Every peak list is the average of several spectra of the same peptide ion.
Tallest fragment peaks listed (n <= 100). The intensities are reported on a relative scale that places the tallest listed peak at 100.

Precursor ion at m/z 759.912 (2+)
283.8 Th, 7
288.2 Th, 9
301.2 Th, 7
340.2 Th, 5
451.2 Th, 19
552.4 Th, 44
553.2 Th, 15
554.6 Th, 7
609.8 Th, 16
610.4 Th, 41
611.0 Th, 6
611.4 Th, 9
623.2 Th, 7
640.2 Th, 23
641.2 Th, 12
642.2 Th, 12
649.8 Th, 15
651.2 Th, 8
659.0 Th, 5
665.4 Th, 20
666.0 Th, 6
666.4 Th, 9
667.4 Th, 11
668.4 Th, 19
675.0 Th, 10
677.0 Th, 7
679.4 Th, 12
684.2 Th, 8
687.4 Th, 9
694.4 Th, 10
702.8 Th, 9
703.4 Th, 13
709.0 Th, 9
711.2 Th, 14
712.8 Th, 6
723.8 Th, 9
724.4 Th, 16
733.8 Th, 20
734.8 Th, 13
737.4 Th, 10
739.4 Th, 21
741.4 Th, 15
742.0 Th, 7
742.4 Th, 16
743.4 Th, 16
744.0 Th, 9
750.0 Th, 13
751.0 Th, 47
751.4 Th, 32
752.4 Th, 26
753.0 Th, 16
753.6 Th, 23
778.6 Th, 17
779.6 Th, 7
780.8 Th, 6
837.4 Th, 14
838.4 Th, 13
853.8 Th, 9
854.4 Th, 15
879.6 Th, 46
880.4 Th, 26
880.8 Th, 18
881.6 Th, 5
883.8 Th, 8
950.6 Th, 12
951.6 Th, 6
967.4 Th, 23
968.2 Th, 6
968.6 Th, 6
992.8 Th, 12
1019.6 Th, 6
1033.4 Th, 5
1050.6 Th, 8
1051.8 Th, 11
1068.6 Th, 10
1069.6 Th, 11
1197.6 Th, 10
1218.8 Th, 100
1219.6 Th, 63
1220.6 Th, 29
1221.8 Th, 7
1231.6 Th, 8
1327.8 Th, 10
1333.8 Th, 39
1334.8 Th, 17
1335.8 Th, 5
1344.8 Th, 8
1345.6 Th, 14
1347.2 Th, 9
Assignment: NADPEITLLTYLR
ID confidence: confident, 99%
PTMs: none
Formula: C68H111N17O22
Backbone bonds with an ion: 10 of 12
Assignments: 288.2 -> y2; 301.2 -> b3; 451.2 -> y3; 552.4 -> y4; 623.2 -> b6-NH3; 640.2 -> b6; 641.2 -> b6 isotope; 665.4 -> y5; 667.4 -> y11++; 724.4 -> b7-NH3; 741.4 -> b7; 751.0 -> precursor-H2O++; 778.6 -> y6; 779.6 -> y6 isotope; 837.4 -> b8-NH3; 854.4 -> b8; 879.6 -> y7; 880.4 -> y7 isotope; 950.6 -> b9-NH3; 951.6 -> b9-NH3 isotope; 967.4 -> b9; 992.8 -> y8; 1050.6 -> b10-H2O; 1068.6 -> b10; 1218.8 -> y10; 1231.6 -> b11; 1327.8 -> b12-NH3; 1333.8 -> y11; 1334.8 -> y11 isotope; 1344.8 -> b12

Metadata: organism=Danio rerio. How were the ions fragmented? By CID. Low-resolution MS/MS; allow 0.5 m/z on fragment masses.